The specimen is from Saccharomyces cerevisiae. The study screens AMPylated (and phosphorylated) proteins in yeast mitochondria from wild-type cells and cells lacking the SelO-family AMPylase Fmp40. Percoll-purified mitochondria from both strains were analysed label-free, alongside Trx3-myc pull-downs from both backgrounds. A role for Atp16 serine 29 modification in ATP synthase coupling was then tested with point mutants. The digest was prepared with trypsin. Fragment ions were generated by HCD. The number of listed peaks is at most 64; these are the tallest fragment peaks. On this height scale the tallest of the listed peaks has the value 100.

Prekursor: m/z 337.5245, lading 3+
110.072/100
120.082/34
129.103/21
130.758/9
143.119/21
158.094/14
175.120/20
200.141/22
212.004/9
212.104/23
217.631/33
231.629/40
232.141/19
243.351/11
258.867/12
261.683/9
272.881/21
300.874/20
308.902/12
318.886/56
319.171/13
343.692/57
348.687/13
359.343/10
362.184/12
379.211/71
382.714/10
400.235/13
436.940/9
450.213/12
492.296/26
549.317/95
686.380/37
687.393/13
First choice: PNLHGIFGR
Assignment confidence: 80%
Other candidates: PNLHGLFGR 15%
I/L variants: identical fragment masses.
Observed mass: 1009.552 Da
Interpreted peaks (best match):
| m/z | ion |
|---|---|
| 175.120 | y1 |
| 232.141 | y2 |
| 379.211 | y3 |
| 492.296 | y4 |
| 549.317 | y5 |
| 686.380 | y6 |
| 343.692 | y6++ |
| 400.235 | y7++ |
| 212.104 | b2 |
| 231.629 | b4++ |
| 158.094 | y1-NH3 |
| 362.184 | y3-NH3 |
| 110.072 | H immonium |
| 120.082 | F immonium |